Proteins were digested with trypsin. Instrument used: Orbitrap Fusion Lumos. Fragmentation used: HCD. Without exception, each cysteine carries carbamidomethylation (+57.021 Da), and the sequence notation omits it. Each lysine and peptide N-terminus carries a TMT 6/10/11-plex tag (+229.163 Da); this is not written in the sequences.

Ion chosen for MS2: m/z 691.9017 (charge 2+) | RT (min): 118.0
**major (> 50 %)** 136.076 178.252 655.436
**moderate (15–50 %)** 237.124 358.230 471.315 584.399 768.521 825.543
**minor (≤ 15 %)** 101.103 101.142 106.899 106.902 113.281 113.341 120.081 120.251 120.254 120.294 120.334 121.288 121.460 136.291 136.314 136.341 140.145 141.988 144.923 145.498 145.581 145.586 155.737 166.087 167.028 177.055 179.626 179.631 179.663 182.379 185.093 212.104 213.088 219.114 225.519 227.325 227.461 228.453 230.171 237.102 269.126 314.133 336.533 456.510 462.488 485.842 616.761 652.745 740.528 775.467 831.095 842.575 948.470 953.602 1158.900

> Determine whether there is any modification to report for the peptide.
No modification to report.

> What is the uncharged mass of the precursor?
The neutral mass is 1381.789 Da, from (m/z − 1.00728) × 2.

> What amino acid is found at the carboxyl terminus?
It is phenylalanine (F).

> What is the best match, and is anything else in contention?
- QIIALGQTYF, probability 99%

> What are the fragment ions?
- Imm-F, 120.081
- Imm-Y, 136.076
- y1, 166.087
- whole tag, 230.171
- b1, 358.230
- b2, 471.315
- b3, 584.399
- b4, 655.436
- a5, 740.528
- b5, 768.521
- b6, 825.543
- b7, 953.602

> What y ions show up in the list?
y1.

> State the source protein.
DNA-damage-inducible protein D (Dhaf_4089, B8FT82), residues 104 to 113.

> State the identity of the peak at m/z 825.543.
m/z 825.543: b6, the first 6 residues (QIIALG), charge 1+.